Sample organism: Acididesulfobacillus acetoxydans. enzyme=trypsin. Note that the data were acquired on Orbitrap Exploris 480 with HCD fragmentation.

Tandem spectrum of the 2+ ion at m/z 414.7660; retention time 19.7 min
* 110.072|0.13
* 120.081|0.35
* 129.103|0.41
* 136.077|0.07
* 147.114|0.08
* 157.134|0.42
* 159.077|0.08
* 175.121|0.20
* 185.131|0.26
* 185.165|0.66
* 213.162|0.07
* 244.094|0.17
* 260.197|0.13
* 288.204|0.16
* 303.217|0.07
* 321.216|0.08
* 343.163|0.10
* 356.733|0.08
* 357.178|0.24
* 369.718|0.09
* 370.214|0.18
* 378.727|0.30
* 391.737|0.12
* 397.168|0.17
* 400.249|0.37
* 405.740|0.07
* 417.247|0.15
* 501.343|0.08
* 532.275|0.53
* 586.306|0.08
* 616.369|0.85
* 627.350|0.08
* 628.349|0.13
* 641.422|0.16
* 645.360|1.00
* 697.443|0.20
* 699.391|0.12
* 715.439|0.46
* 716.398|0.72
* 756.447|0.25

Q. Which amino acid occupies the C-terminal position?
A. K, that is, lysine.

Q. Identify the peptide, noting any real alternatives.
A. LVDQLLK
Chance of being right: 95%

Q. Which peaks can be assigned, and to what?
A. 147.114 [y1], 260.197 [y2], 501.343 [y4], 616.369 [y5], 715.439 [y6], 213.162 [b2], 129.103 [y1-H2O], 185.165 [a2], 343.163 [internal VDQ], 357.178 [internal DQL]

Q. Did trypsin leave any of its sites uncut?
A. None present.